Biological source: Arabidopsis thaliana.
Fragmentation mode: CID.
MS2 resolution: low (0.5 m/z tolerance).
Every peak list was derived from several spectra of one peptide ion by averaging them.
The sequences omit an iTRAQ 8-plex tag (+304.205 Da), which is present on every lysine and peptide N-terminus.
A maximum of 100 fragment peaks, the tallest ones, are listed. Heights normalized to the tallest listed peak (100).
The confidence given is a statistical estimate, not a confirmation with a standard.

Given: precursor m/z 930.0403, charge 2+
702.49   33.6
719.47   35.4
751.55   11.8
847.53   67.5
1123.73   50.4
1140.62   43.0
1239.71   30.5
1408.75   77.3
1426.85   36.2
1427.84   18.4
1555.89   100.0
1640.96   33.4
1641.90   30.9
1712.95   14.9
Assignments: y7 = 1140.62, b4 = 719.47, b5 = 847.53, b10 = 1408.75
Suggested sequence: EATIQYVEVAK
Assignment confidence: strong, 90%
PTMs: only the fixed ones; Monoisotopic mass: 1858.0661 Da; Share of listed intensity explained: 38%; Residues the ladder does not order: E1-I4, Y6-A10